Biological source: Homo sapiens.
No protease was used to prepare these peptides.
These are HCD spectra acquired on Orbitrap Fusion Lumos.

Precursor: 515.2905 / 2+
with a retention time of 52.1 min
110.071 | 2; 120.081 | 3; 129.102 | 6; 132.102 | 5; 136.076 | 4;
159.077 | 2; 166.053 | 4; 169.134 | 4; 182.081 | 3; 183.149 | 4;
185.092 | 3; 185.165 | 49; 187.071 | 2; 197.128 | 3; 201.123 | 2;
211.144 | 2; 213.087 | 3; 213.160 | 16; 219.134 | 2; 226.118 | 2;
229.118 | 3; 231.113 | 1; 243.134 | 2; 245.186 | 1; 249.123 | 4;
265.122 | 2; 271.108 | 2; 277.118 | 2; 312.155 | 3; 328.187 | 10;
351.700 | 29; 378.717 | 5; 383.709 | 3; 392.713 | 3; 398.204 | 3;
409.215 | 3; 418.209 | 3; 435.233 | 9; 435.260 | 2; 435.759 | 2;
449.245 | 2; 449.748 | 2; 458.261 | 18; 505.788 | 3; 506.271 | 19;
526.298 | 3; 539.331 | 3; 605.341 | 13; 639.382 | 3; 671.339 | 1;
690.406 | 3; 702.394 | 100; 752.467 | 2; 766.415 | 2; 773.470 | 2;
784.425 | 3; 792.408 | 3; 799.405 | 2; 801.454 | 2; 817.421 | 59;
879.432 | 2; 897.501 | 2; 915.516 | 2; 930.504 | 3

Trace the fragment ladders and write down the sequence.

The neutral mass is 1028.566 Da for the 2+ precursor at m/z 515.2905.

With water plus a proton (19.018) as the starting point, the y ladder from the C-terminus reads:
y1 182.081: +163.063 = Y
y3 435.233: +253.152 = a mass that would fit P + R
y4 506.271: +71.038 = A
y5 605.341: +99.070 = V
y6 702.394: +97.053 = P
y7 817.421: +115.027 = D
y8 930.504: +113.083 = L/I
What is left from the last y ion to MH+: 99.07 = V

In the b series, reading runs from the N-terminus and begins at a proton (1.007):
b2 213.160: +212.153 = a mass that would fit L/I + V
b3 328.187: +115.027 = D

That gives VLDPVA{253.152}Y; these steps do not settle the rest. L is written for L/I.

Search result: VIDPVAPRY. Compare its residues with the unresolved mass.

The gap of 253.152 is PR, calculated 253.154.
The whole peptide comes to 1028.565 Da, against 1028.566 measured.

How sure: confident, 99%
Peak identities: 182.081 is y1+, 435.233 is y3+, 506.271 is y4+, 605.341 is y5+, 702.394 is y6+, 351.700 is y6++, 817.421 is y7+, 409.215 is y7++, 930.504 is y8+, 213.160 is b2+, 328.187 is b3+, 418.209 is y3-NH3+, 799.405 is y7-H2O+, 185.165 is a2+, 169.134 is internal PV-CO, 185.092 is internal DP-CO, 197.128 is internal PV, 201.123 is internal ID-CO, 213.087 is internal DP, 229.118 is internal ID, 312.155 is internal DPV, 136.076 is immonium Y
Apparently also in the isolation window: LPQSKETLL (2+), giving 132.102 is y1+, 211.144 is b2+, 245.186 is y2+, 690.406 is y6+, 784.425 is b7+, 897.501 is b8+, 915.516 is y8+